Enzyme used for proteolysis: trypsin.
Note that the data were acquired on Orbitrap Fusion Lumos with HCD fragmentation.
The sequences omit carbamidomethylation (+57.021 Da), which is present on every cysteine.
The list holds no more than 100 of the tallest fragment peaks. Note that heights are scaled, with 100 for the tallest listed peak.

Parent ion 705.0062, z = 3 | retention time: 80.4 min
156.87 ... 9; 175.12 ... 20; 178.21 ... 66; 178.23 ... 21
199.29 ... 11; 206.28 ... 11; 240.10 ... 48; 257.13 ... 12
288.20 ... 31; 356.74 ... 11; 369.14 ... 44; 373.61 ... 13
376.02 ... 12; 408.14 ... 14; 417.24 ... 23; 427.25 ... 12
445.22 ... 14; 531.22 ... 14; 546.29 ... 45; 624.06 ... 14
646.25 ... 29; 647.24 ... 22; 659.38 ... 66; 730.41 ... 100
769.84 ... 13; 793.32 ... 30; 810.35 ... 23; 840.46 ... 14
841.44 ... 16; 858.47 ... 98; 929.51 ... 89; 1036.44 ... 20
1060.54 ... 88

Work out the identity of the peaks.
175.12: y1
288.20: y2
417.24: y3
546.29: y4
659.38: y5
730.41: y6
858.47: y7
929.51: y8
1060.54: y9
257.13: b2
840.46: y7-H2O
841.44: y7-NH3
240.10: b2-NH3
369.14: b3-NH3
531.22: b4-H2O
646.25: b5-H2O
647.24: b5-NH3
793.32: b6-H2O
1036.44: b7-NH3
445.22: K[GG]MA internal

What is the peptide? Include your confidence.
QQEYDFK[GG]MAQALEELR (99%)

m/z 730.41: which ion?
Assignment for m/z 730.41: y6, i.e. the last 6 residues (ALEELR), charge 1+.